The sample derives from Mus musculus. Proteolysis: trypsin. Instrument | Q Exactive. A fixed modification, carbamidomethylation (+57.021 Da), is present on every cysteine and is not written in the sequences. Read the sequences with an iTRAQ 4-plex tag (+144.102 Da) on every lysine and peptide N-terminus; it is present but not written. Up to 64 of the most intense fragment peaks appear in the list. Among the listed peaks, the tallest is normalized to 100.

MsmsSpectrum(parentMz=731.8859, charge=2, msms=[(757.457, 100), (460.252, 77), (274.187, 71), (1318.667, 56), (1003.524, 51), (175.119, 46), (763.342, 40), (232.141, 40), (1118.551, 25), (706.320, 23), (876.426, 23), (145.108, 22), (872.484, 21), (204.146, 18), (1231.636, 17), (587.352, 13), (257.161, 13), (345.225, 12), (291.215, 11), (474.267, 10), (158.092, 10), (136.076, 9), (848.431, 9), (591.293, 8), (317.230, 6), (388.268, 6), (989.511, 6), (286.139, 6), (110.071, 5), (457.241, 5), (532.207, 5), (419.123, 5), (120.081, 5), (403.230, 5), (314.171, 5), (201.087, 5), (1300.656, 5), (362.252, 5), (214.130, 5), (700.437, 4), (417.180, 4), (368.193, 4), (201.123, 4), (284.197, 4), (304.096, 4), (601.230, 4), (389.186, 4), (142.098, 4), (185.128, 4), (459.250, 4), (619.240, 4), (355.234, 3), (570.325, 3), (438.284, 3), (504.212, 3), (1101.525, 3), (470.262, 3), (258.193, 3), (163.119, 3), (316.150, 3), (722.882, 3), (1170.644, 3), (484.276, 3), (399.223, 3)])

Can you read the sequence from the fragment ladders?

Precursor neutral mass is 1461.757 Da (m/z 731.8859, charge state 2+).

Reading from the C-terminal end, the y series starts at water plus a proton (19.018):
y1 175.119: +156.101 = R
y2 274.187: +99.068 = V
y3 403.230: +129.043 = E
y4 474.267: +71.037 = A
y5 587.352: +113.085 = L/I
y6 700.437: +113.085 = L/I
y7 757.457: +57.020 = G
y8 872.484: +115.027 = D
y9 1003.524: +131.040 = M
y10 1118.551: +115.027 = D
y11 1231.636: +113.085 = L/I
Subtract the last y ion from the whole peptide (MH+): 231.13 = S with the terminal +144.10

b ladder (N-terminus first), start = proton (1.007):
b1 232.141: +231.134 = S with the terminal +144.10
b2 345.225: +113.084 = L/I
b3 460.252: +115.027 = D
b4 591.293: +131.041 = M
b5 706.320: +115.027 = D
b6 763.342: +57.022 = G
b7 876.426: +113.084 = L/I
b8 989.511: +113.085 = L/I

Answer: the peptide is SLDMDGIIAEVR, with calculated mass 1461.762 Da. Telling L from I takes more than these masses.

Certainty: confident, 99%
What each peak is:
145.108 whole tag
158.092 y1-NH3+
175.119 y1+
185.128 int IA
201.087 int AE
204.146 a1+
232.141 b1+
257.161 y2-NH3+
274.187 y2+
284.197 int GII
286.139 int DGI
304.096 int MDG
314.171 int IAE
317.230 a2+
345.225 b2+
355.234 int GIIA
399.223 int DGII
403.230 y3+
417.180 int MDGI
419.123 int DMDG
457.241 y4-NH3+
460.252 b3+
474.267 y4+
570.325 y5-NH3+
587.352 y5+
591.293 b4+
700.437 y6+
706.320 b5+
722.882 p-H2O++
757.457 y7+
763.342 b6+
848.431 a7+
872.484 y8+
876.426 b7+
989.511 b8+
1003.524 y9+
1101.525 y10-NH3+
1118.551 y10+
1231.636 y11+